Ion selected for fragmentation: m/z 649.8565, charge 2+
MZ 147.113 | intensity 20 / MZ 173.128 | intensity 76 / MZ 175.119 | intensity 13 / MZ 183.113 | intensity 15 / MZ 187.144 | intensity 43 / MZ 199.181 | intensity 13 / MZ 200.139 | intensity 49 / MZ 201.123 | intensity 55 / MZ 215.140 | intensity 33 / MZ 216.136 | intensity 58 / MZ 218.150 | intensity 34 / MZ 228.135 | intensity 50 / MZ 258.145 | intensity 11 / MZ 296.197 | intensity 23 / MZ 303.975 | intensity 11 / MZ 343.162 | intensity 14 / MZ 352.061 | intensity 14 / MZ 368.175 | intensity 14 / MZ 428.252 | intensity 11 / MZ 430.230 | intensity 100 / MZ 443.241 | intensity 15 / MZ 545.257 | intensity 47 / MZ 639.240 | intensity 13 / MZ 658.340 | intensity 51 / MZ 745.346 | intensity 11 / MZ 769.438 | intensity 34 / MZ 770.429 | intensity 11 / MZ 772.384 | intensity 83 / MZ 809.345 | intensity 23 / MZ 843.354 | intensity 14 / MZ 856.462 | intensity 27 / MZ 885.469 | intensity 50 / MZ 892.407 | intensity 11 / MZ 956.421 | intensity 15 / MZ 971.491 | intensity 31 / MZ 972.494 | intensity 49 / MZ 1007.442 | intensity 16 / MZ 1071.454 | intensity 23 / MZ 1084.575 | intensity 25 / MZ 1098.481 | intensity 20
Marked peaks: 175.119 y1, 769.438 y7, 856.462 y8, 971.491 y9, 1084.575 y10, 215.140 b2, 187.144 a2
ID: TLIDSPLNGNVR (confidence 0.90)
Modifications: none; Theoretical neutral mass: 1297.6990 Da; Error: -0.4 ppm; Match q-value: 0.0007; Protein match: Vascular cell adhesion protein 1 (VCAM1, Q9GKR3); Species: Bos taurus; Precursor neutral mass: 1297.698 Da

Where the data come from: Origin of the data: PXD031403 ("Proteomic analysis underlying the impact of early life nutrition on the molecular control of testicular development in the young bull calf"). Species of origin: Bos taurus. Conditions of this sample: material: testes parenchyma. The digest was prepared with trypsin. Which instrument and fragmentation? Q Exactive and HCD.